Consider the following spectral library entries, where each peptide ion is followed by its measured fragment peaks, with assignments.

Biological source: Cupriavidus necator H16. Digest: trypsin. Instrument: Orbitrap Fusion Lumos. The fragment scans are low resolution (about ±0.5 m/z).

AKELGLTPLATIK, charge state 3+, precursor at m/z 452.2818
905.6 0.08 = b9-H2O, 895.4 0.10, 743.3 0.09, 695.3 0.10 = b7-H2O, 652.2 0.12, 643.3 0.10, 642.3 1.00 = y6 or y12++, 612.3 0.24 = b6, 560.3 0.12, 545.3 0.22 = y5,
496.2 0.10, 488.3 0.10, 478.0 0.09, 474.8 0.10, 446.5 0.10, 434.8 0.09, 433.9 0.46, 433.2 0.15, 432.2 0.22 = y4, 428.2 0.09,
423.7 0.14, 415.8 0.21, 415.4 0.08, 406.8 0.08, 405.9 0.09 = b8++, 401.9 0.09, 395.8 0.08, 389.8 0.10, 389.1 0.09, 384.1 0.10,
383.2 0.11, 377.5 0.10, 371.0 0.11, 367.6 0.08, 365.1 0.16, 363.7 0.09, 362.7 0.08, 361.1 0.10 = y3, 350.0 0.09, 347.8 0.09,
346.1 0.13, 343.1 0.08, 342.3 0.09, 321.7 0.35 = y6++, 313.0 0.10, 312.1 0.10 = b3-NH3, 310.0 0.14, 299.9 0.14, 296.0 0.16, 294.4 0.09,
293.9 0.16, 282.1 0.20, 281.0 0.14, 261.9 0.09, 260.1 0.08 = y2, 259.2 0.08, 240.1 0.09, 228.0 0.08, 215.0 0.14, 200.0 0.08 = b2,
152.0 0.09, 147.0 0.14 = y1, 129.0 0.53 = y1-H2O, 120.1 0.08
Confidence: very strong, 99%

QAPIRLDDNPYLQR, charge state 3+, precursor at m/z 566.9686
1007.4 0.23, 1006.3 0.31, 909.4 0.30 = b8, 892.3 0.26, 845.2 0.70, 827.2 0.19, 791.5 0.14, 790.3 0.26 = y6, 785.7 0.15, 774.2 0.68,
751.3 0.43, 750.8 0.98, 750.3 1.00 = y12++, 743.3 0.85, 710.4 0.17, 702.3 0.15 = y11++, 697.3 0.15, 676.3 0.52 = y5, 645.3 0.36 = y10++, 636.3 0.17,
616.3 0.18, 614.4 0.13, 603.2 0.23, 585.3 0.17, 580.2 0.51, 579.3 0.40 = y4, 561.6 0.39, 561.1 0.76, 560.8 0.16 = b10++, 549.3 0.26,
548.8 0.35, 531.1 0.14, 530.1 0.25, 504.7 0.21, 496.1 0.16, 486.8 0.19, 479.3 0.16, 469.2 0.18, 458.9 0.20, 450.8 0.15,
446.9 0.16, 440.2 0.50, 428.6 0.13, 427.1 0.14, 424.9 0.18, 417.2 0.18, 416.2 0.34 = y3, 392.9 0.14, 389.1 0.16, 388.6 0.14,
378.5 0.18, 374.0 0.14, 366.9 0.19, 349.1 0.19, 339.1 0.16, 338.5 0.26, 249.1 0.22, 235.1 0.22, 233.1 0.22, 199.0 0.16,
172.1 0.22 = a2, 155.0 0.29, 154.0 0.17, 136.0 0.55 = imm(Y)
Confidence: very strong, 99%

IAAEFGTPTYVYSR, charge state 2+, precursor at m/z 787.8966
1355.6 0.31, 1222.4 0.34, 1191.4 0.38, 1190.8 0.41, 1043.3 0.96 = y9, 983.7 0.37, 900.2 0.68, 886.4 0.28 = y7 isotope, 885.3 0.82 = y7, 851.2 0.30,
850.3 0.31, 795.5 0.28, 779.2 0.34 = prec-H2O++, 770.7 0.80, 770.0 0.64, 751.9 1.00, 751.0 0.44, 738.0 0.29, 736.3 0.31, 727.4 0.42,
720.0 0.38, 715.2 0.63, 714.2 0.28, 708.2 0.36, 707.1 0.31, 704.7 0.31, 702.1 0.36, 696.1 0.32, 690.0 0.36 = b7, 687.0 0.54 = y5,
673.3 0.32, 663.1 0.35, 651.3 0.57, 649.1 0.30, 648.2 0.40, 632.6 0.44, 624.7 0.32, 623.1 0.48, 605.8 0.71, 599.7 0.53,
578.9 0.36, 575.7 0.28, 567.3 0.35, 558.4 0.32, 557.9 0.30, 550.2 0.30, 542.1 0.38, 528.9 0.30, 524.1 0.60 = y4, 507.2 0.50,
461.0 0.41, 453.9 0.51, 424.1 0.39, 410.6 0.53, 373.2 0.43, 357.1 0.42, 306.1 0.48, 284.9 0.30, 258.3 0.49, 256.0 0.28 = b3,
212.0 0.40, 199.0 0.42, 157.1 0.38, 152.0 0.94
Confidence: very strong, 99%